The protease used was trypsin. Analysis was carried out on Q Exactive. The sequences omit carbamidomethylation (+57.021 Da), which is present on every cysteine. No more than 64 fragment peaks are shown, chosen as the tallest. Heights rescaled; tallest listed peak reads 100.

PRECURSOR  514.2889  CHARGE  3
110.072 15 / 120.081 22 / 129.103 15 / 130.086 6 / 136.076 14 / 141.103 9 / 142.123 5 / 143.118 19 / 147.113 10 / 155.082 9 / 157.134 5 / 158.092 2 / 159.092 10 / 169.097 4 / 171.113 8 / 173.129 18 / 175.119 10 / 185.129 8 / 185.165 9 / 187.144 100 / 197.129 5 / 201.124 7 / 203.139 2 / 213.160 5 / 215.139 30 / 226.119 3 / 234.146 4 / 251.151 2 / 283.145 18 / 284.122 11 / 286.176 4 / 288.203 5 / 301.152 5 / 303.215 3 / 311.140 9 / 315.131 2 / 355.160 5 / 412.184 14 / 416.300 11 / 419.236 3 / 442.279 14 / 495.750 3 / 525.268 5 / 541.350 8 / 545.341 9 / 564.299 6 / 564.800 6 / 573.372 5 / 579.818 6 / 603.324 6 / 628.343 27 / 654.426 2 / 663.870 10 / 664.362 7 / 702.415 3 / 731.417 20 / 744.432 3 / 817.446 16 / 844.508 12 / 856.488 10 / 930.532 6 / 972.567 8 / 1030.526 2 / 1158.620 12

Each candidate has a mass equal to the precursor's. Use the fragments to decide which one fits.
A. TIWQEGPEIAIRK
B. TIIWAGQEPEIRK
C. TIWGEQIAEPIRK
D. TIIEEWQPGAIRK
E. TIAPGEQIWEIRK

E

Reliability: 99%
Assignments:
y1-H2O 129.103
y1-NH3 130.086
internal-AP-CO 141.103
y1 147.113
internal-PG 155.082
internal-IA-CO 157.134
immonium W 159.092
internal-AP 169.097
internal-IA 185.129
a2 187.144
b2-H2O 197.129
b2 215.139
internal-APG 226.119
internal-PGE 284.122
b3 286.176
y2 303.215
internal-GEQ 315.131
internal-APGE 355.160
internal-PGEQ 412.184
y3 416.300
internal-PGEQI 525.268
y4 545.341
y9++ 579.818
y10++ 628.343
y5 731.417
y6 844.508
y7 972.567
y9 1158.620